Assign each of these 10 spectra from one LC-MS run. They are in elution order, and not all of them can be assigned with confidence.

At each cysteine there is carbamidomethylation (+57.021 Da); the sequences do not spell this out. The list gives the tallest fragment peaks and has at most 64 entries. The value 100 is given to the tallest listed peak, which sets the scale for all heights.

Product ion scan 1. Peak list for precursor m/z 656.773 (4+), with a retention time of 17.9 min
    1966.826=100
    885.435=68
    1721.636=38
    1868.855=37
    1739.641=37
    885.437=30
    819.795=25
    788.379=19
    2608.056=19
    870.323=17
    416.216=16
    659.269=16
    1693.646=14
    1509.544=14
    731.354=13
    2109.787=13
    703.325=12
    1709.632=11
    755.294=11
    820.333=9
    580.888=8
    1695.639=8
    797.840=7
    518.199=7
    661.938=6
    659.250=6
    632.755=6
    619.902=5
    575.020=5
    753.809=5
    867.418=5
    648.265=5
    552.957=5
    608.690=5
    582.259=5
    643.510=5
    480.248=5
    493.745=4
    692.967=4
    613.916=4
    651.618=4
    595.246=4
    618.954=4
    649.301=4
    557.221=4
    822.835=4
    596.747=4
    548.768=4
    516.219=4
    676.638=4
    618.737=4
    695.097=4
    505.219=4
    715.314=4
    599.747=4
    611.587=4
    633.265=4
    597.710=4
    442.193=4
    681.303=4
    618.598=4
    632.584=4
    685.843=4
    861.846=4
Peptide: REEDEPEERS(ph)GDETPGSEVPGDK
Match probability: 90%
Also possible: none close
Matched intensity: 40%
Species: Homo sapiens
Measured neutral mass: 2623.063 Da
Assigned peaks: y4 416.216, y10++ 493.745, b5 659.269, y7 731.354, y8 788.379, b13++ 819.795, y16-NH3++ 861.846, y9-H2O 867.418, b14++ 870.323, y9 885.435, b12 1509.544, b14-H2O 1721.636, b14 1739.641, b18 2109.787

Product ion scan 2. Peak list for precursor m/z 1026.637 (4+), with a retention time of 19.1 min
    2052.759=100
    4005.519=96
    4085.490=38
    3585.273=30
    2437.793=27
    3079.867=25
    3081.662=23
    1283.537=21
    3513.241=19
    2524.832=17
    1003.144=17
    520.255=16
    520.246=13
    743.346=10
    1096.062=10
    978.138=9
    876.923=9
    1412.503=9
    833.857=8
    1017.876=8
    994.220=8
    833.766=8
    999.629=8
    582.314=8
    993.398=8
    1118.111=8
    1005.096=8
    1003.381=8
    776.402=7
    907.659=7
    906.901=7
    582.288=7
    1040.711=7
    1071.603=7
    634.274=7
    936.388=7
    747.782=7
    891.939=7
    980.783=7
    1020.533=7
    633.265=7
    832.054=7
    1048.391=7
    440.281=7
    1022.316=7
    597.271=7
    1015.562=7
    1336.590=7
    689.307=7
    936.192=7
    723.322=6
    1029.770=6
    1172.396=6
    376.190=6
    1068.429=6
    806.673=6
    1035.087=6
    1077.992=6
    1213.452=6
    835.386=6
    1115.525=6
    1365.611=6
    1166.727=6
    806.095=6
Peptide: HNSDAHSTTSSASPAQSPCYSNQSDDGS(ph)DT(ph)EMASGSNR
Match probability: 10%
Also possible: HNSDAHSTTSSASPAQSPCY(ph)SNQSDDGSDT(ph)EMASGSNR (confidence 10%); HNSDAHSTTSSASPAQSPCYSNQS(ph)DDGSDT(ph)EMASGSNR (confidence 5%); HNSDAHSTTSSASPAQSPCYS(ph)NQSDDGSDT(ph)EMASGSNR (confidence 5%)
Too few site-determining ions to place the modification firmly.
Measured neutral mass: 4102.519 Da
Assigned peaks, assuming the first: y3 376.190, y5 520.246, b13-H2O++ 633.265, b17++ 833.857, b13 1283.537, y21 2437.793, y22 2524.832, b32 3513.241

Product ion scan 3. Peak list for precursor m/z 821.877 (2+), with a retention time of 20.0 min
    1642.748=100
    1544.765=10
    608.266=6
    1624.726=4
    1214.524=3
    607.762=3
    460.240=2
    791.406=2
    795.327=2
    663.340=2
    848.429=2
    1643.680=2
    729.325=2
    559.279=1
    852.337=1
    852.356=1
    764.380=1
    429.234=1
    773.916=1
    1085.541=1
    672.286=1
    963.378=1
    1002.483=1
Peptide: VSLEPHQGPGT(ph)PESK
Match probability: 98%
Also possible: none close
Matched intensity: 82%
Species: Homo sapiens
Measured neutral mass: 1641.739 Da
Assigned peaks: b4 429.234, y4 460.240, y11++ 607.762, b6 663.340, y12++ 672.286, b7 791.406, y7 795.327, b8 848.429, y8 852.356, y9-NH3 963.378, b10 1002.483, b11-H3PO4 1085.541, y11 1214.524, precursor 1642.748

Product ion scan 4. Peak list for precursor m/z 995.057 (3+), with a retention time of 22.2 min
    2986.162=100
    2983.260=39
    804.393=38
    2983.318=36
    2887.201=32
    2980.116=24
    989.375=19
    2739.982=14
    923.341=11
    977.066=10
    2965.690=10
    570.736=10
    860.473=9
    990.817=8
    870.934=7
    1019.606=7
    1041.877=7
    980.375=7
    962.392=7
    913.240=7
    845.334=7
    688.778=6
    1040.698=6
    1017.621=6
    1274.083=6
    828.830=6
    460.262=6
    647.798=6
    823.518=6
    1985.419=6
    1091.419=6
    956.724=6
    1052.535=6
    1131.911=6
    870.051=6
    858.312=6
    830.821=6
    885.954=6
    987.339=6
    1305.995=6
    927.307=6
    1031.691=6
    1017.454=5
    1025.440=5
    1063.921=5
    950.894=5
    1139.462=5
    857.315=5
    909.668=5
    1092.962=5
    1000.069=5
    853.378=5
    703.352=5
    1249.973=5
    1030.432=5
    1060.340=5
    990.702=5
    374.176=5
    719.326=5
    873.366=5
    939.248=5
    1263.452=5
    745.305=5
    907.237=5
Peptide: MEIDES(ph)NAGSSKEEAGETS(ph)PADESGAPK
Match probability: 15%
Also possible: MEIDESNAGS(ph)SKEEAGETS(ph)PADESGAPK (confidence 10%); MEIDESNAGSS(ph)KEEAGETS(ph)PADESGAPK (confidence 10%)
Too few site-determining ions to place the modification firmly.
Measured neutral mass: 2982.149 Da
Assigned peaks, assuming the first: b3 374.176, b14-H3PO4++ 745.305, b16++ 858.312, precursor-H3PO4+++ 962.392, precursor-NH3+++ 989.375, b21-H2O++ 1131.911, y11 1139.462, b26 2739.982

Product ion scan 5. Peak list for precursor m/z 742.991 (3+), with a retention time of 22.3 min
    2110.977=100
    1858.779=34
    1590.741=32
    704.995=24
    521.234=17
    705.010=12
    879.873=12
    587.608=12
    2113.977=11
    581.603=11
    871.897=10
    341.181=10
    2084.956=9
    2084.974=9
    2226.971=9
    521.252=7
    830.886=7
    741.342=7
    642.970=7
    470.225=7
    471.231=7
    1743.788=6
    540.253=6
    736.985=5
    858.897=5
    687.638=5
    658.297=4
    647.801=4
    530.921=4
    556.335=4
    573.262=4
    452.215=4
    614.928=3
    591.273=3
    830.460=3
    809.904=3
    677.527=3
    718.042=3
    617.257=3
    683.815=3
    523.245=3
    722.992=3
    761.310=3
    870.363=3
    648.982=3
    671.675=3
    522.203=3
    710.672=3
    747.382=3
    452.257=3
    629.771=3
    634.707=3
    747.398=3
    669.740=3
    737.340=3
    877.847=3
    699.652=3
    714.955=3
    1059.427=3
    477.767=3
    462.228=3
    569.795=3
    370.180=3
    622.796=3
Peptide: (pyro)-QGSITS(ph)PQANEQSVT(ph)PQRR
Match probability: 75%
Also possible: (pyro)-QGSITS(ph)PQANEQS(ph)VTPQRR (confidence 10%)
Too few site-determining ions to place the modification firmly.
Species: Homo sapiens
Measured neutral mass: 2225.951 Da
Assigned peaks, assuming the first: b5-H2O 452.215, y7++ 462.228, b5 470.225, y4 556.335, y10++ 647.801, precursor-H2O+++ 736.985, y5 737.340, y14-H2O++ 870.363, y13 1590.741, y15 1858.779, precursor 2226.971

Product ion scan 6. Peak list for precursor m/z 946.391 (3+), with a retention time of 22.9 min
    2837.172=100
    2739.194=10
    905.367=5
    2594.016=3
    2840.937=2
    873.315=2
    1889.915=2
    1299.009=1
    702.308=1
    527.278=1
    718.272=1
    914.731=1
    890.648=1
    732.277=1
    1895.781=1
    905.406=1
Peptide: DKEDSDELEEGRGGVS(ph)EGEPDPADPK
Match probability: 50%
Also possible: DKEDS(ph)DELEEGRGGVSEGEPDPADPK (confidence 5%)
Too few site-determining ions to place the modification firmly.
Measured neutral mass: 2836.151 Da
Assigned peaks, assuming the first: y5 527.278, b12++ 702.308, b24 2594.016, precursor 2837.172

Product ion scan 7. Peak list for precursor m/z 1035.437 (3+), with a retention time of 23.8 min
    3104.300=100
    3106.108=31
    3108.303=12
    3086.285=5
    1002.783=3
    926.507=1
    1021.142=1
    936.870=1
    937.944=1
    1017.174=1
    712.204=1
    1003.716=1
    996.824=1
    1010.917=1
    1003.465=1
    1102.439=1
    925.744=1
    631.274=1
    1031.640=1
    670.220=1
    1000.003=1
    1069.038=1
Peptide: EQDNSES(ph)PNGRTS(ph)PLVSQNNEQGSTLR
Match probability: 10%
Also possible: EQDNSES(ph)PNGRTSPLVSQNNEQGS(ph)TLR (confidence 10%); EQDNSES(ph)PNGRTSPLVS(ph)QNNEQGSTLR (confidence 5%); EQDNS(ph)ESPNGRTS(ph)PLVSQNNEQGSTLR (confidence 5%)
Too few site-determining ions to place the modification firmly.
Measured neutral mass: 3103.289 Da
Assigned peaks, assuming the first: precursor-H3PO4+++ 1002.783, y18-H2O++ 1003.465, y20-H3PO4++ 1069.038, precursor 3104.300

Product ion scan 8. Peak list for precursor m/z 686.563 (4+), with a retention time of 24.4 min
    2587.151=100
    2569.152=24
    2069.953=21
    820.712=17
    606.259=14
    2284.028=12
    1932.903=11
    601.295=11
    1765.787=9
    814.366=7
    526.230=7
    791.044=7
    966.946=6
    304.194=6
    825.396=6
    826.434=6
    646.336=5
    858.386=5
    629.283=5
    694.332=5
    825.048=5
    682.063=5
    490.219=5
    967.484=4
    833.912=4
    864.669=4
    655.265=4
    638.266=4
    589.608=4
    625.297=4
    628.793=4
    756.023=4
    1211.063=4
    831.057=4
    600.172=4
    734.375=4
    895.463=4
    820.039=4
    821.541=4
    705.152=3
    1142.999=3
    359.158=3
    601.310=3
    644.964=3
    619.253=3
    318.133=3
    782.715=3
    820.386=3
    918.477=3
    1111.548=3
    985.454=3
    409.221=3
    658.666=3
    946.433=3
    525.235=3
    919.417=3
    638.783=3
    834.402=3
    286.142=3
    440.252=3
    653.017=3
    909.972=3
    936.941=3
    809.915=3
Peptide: GVESSDVHPAPTVQQMSS(ph)PKPAEER
Match probability: 85%
Also possible: GVESSDVHPAPTVQQMS(ph)SPKPAEER (confidence 10%)
Too few site-determining ions to place the modification firmly.
Matched intensity: 56%
Species: Homo sapiens
Measured neutral mass: 2742.223 Da
Assigned peaks, assuming the first: b3 286.142, b10++ 490.219, y5 601.295, y10++ 606.259, y17+++ 644.964, precursor-H2O++++ 682.063, b14-NH3++ 694.332, y21+++ 791.044, y22+++ 820.039, y7 826.434, y15-H3PO4++ 833.912, y8-H3PO4 895.463, y17++ 966.946, y17 1932.903, y18 2069.953, y20 2284.028, b24 2569.152, y23 2587.151

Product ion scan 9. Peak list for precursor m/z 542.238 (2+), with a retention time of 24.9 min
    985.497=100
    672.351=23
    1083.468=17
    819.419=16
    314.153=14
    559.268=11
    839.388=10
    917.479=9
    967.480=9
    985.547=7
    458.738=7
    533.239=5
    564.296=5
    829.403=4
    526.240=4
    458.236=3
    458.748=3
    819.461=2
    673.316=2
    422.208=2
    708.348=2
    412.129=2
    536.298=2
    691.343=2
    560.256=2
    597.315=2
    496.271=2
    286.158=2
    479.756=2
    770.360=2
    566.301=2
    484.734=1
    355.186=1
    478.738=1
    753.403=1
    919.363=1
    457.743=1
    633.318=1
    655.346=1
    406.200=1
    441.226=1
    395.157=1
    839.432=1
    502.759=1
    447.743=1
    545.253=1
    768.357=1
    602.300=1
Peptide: S(ph)PFLHSGMK
Match probability: 99%
Also possible: none close
Matched intensity: 39%
Species: Homo sapiens
Measured neutral mass: 1082.461 Da
Assigned peaks: b3-H3PO4 314.153, b3 412.129, y4 422.208, y8++ 458.738, precursor-H2O++ 533.239, y5 559.268, b5-H3PO4 564.296, y6 672.351, b7-H3PO4 708.348, y7 819.419, b8-H3PO4 839.388, b8-H2O 919.363, precursor 1083.468

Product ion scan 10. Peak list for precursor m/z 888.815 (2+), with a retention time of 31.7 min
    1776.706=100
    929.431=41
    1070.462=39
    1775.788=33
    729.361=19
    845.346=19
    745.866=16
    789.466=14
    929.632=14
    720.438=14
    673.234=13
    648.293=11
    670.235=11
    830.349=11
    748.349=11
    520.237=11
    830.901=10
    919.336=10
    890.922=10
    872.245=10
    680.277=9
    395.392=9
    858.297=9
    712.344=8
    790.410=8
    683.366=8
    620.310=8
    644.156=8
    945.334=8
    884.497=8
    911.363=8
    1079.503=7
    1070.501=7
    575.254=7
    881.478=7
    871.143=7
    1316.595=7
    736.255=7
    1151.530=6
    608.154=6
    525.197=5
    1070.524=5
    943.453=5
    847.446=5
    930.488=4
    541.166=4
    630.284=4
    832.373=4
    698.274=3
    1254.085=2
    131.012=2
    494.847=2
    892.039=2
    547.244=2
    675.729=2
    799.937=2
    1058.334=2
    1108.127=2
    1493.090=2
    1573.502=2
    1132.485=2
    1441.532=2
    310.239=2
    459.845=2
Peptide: DLSY(ph)CLSGMY(ph)DHR
Match probability: 85%
Also possible: none close
Matched intensity: 7%
Species: Homo sapiens
Measured neutral mass: 1775.615 Da
Assigned peaks: b4-H2O 541.166, y4 670.235, y6 858.297, b7 919.336, y7 945.334

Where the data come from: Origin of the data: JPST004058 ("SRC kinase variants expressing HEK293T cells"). Organism of origin: Homo sapiens. The sample: strain: HEK293T; material: cell lysate; extract: TiO2 phosphopeptide enrichment. The proteins were cleaved with trypsin.